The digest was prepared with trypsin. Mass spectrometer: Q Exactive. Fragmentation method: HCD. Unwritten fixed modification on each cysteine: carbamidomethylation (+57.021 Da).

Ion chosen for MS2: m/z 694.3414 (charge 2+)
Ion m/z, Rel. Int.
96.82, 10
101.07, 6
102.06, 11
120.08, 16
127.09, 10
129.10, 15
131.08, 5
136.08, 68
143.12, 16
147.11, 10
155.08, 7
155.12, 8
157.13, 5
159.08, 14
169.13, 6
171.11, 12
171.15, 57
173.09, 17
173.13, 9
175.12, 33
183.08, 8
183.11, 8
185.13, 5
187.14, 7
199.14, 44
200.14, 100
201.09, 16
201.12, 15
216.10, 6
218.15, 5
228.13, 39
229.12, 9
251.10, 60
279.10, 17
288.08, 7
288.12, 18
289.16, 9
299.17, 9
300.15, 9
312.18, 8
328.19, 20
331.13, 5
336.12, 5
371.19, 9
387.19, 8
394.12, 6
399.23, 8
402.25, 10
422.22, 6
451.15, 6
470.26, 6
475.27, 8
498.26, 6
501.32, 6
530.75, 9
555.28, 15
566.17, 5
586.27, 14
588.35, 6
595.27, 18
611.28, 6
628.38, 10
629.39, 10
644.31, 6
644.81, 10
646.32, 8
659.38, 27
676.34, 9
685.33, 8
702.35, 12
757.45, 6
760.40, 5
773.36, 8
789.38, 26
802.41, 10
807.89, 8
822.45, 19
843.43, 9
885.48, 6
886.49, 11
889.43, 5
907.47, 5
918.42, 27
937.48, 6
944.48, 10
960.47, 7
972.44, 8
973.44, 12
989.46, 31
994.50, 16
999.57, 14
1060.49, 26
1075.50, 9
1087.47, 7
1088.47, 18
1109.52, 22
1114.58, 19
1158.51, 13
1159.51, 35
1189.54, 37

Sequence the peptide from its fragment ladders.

Precursor record: m/z 694.3414 | charge 2+ | neutral mass 1386.668 Da.

y series, C-terminal end first, starting from the mass of water plus a proton (19.018):
y1 175.12: +156.10 = R
y2 312.18: +137.06 = H
y3 498.26: +186.08 = W
y4 555.28: +57.02 = G
y5 702.35: +147.07 = F
y6 789.38: +87.03 = S
y7 918.42: +129.04 = E
y8 989.46: +71.04 = A
y9 1060.49: +71.03 = A
y10 1189.54: +129.05 = E
Last y ion to whole peptide (MH+): 198.14 = a gap consistent with V + V

b ladder as read from the N-terminus, with a proton (1.007) as the base:
b2 199.14: +198.13 = a gap consistent with V + V
b3 328.19: +129.05 = E
b4 399.23: +71.04 = A
b5 470.26: +71.03 = A

That gives {198.13}EAAESFGWHR; these steps do not settle the rest.

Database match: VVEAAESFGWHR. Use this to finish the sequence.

198.13: VV, 198.137 by calculation
The peptide's calculated mass is 1386.668 Da.

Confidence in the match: 99%
Peak labels:
a2: 171.15
b2: 199.14
y10: 1189.54
y1: 175.12
y8: 989.46
y7: 918.42
y9: 1060.49
y6: 789.38
b3: 328.19
y10++: 595.27
internal-AES: 288.12
imm. F: 120.08
y4: 555.28
y10-H2O++: 586.27
y5: 702.35
imm. E: 102.06
y11++: 644.81
internal-VEA: 300.15
internal-VEAA: 371.19
y9++: 530.75
y2: 312.18
p-H2O++: 685.33
y8-NH3: 972.44
b4: 399.23
b5: 470.26
y3: 498.26